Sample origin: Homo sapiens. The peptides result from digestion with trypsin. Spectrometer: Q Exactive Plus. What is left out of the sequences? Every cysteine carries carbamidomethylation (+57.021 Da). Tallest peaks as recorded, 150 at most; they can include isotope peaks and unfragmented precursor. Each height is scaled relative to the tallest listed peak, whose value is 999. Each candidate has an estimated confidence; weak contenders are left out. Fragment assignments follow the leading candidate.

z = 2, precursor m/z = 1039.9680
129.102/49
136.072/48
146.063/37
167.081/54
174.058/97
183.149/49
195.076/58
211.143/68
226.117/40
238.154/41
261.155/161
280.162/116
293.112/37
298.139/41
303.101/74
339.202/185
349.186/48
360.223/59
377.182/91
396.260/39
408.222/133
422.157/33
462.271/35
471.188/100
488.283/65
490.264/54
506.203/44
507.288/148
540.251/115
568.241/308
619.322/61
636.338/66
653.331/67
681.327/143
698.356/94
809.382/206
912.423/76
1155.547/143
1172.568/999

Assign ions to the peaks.
261.155 is y2 +NK; 360.223 is y3 +V; 488.283 is y4 +Q; 619.322 is y5 +M; 1172.568 is y10; 174.058 is b1 +[+42.0106]-M; 303.101 is b2 +E; 129.102 is y1-H2O; 1155.547 is y10-NH3; 698.356 is y12-H2O++; 471.188 is b4-H3PO4; 568.241 is b5-H3PO4; 681.327 is b6-H3PO4; 809.382 is b7-H3PO4; 146.063 is a1; 183.149 is PL-CO internal; 211.143 is PL internal; 226.117 is QP internal; 339.202 is PLQ internal; 506.203 is S[+79.9663]PLQ internal

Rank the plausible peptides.
  [+42.0106]-MEVS[+79.9663]PLQPVNENMQVNK	firm, 99%

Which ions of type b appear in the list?
b1 and b2.

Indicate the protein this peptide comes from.
DNA topoisomerase 2-alpha (TOP2A, P11388), residues 1 to 17.